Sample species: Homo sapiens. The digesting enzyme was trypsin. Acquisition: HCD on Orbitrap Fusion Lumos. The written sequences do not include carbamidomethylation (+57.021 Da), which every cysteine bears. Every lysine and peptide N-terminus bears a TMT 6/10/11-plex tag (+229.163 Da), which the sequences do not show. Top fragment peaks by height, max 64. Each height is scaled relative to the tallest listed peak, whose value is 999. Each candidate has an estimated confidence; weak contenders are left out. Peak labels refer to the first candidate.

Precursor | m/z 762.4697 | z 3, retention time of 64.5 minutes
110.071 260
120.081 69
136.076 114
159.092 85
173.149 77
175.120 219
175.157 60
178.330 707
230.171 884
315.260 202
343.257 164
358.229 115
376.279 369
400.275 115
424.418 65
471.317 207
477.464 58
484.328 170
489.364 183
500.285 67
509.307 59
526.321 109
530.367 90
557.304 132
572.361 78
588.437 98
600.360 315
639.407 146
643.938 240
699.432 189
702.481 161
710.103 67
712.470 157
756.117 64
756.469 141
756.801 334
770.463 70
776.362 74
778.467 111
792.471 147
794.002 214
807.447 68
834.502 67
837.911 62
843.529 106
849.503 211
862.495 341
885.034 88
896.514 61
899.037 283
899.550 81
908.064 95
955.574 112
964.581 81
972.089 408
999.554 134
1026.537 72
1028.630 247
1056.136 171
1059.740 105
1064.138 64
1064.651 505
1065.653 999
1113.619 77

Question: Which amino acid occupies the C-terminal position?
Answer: That is lysine (K).

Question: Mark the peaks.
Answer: 110.071: imm(H); 136.076: imm(Y); 230.171: whole tag; 315.260: a1; 343.257: b1; 376.279: y1; 400.275: b2; 471.317: b3; 489.364: y2; 500.285: b7 2+; 530.367: y5 2+; 557.304: b8 2+; 588.437: y3; 600.360: b4; 643.938: y7 2+; 699.432: b5; 702.481: y4; 712.470: y8 2+; 756.469: parent-H2O 3+; 756.801: parent-NH3 3+; 792.471: b10 2+; 794.002: y9 2+; 834.502: a6; 843.529: y10 2+; 849.503: b11 2+; 862.495: b6; 899.037: b12 2+; 899.550: y11-NH3 2+; 908.064: y11 2+; 955.574: b13 2+; 972.089: y13 2+; 999.554: b7; 1059.740: y5

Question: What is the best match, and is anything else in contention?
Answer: IGAEVYHNLKNVIK
Estimated confidence: almost certain
Also possible: n/a

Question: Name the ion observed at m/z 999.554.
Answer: m/z 999.554 is identified as b7, representing the first 7 residues (IGAEVYH), charge 1+.

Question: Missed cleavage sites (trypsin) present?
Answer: Yes, 1: after K10.